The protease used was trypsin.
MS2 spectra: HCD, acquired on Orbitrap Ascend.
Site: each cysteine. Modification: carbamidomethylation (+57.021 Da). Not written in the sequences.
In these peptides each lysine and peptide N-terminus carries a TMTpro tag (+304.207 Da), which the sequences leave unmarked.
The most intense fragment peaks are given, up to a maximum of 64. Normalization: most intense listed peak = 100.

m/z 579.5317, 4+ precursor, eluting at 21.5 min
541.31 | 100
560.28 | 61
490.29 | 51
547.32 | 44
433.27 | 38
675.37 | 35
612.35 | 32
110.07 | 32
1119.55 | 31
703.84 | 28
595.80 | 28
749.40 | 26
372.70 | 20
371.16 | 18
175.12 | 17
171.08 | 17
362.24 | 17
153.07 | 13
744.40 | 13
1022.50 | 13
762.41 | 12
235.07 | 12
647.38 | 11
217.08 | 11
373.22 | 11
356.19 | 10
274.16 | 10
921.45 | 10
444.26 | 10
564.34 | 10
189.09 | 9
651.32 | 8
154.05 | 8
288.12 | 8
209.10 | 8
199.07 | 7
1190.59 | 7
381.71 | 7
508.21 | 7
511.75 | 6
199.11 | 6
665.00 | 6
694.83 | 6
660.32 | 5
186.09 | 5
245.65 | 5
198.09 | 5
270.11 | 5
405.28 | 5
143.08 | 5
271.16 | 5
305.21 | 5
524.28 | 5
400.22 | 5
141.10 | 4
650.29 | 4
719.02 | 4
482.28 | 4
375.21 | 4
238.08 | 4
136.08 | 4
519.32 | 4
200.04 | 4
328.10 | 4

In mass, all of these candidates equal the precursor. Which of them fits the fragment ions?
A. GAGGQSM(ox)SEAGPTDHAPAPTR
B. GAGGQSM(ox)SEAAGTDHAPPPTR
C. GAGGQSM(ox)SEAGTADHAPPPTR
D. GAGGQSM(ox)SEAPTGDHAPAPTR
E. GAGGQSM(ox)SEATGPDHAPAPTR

The answer is D, GAGGQSM(ox)SEAPTGDHAPAPTR.

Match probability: 0.99
Assignments: y5 541.31, y11²⁺ 560.28, b3 490.29, b4 547.32, b2 433.27, b5 675.37, y6 612.35, imm H 110.07, y11 1119.55, y14²⁺ 703.84, y12²⁺ 595.80, y7 749.40, int(PTGD) 371.16, y1 175.12, b1 362.24, b6-H2O 744.40, y10 1022.50, b6 762.41, int(SM(ox)) 235.07, a5 647.38, int(SE) 217.08, y3 373.22, y3-NH3 356.19, y9 921.45, y4 444.26, int(SE-CO) 189.09, y13-H2O²⁺ 651.32, int(SEA) 288.12, int(HA) 209.10, int(SE-H2O) 199.07, y12 1190.59, int(PTGDH) 508.21, y10²⁺ 511.75, int(PT) 199.11, y14-H2O²⁺ 694.83, y13²⁺ 660.32, int(GQ) 186.09, int(SEA-H2O) 270.11, a2 405.28, y5²⁺ 271.16, cleaved tag 305.21, y5-NH3 524.28, y7²⁺ 375.21, a4 519.32